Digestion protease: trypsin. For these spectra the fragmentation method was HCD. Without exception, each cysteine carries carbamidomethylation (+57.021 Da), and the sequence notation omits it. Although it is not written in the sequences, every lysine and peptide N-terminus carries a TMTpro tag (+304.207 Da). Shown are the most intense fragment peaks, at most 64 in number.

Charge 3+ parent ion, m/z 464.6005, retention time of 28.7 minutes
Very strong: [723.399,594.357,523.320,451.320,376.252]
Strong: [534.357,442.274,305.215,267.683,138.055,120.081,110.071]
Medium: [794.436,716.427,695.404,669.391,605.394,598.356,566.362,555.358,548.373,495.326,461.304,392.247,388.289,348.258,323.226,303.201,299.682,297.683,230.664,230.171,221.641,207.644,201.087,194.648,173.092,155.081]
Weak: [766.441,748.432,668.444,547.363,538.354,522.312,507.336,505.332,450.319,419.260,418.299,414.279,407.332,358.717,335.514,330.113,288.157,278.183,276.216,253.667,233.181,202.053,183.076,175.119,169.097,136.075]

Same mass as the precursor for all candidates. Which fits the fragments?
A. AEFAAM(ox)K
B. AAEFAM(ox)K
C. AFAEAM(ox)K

C

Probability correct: 0.99
Annotated peaks: 523.320 = b2; 451.320 = y1; 594.357 = b3; 376.252 = b1; 723.399 = b4; 267.683 = y2-CH4SO(2+); 305.215 = tag ion; 534.357 = y2-CH4SO; 120.081 = imm(F); 605.394 = y3-CH4SO; 598.356 = y2; 495.326 = a2; 794.436 = b5; 566.362 = a3; 348.258 = a1; 695.404 = a4; 201.087 = internal AE; 299.682 = y2(2+); 669.391 = y3; 173.092 = internal AE-CO; 183.076 = internal AE-H2O; 766.441 = a5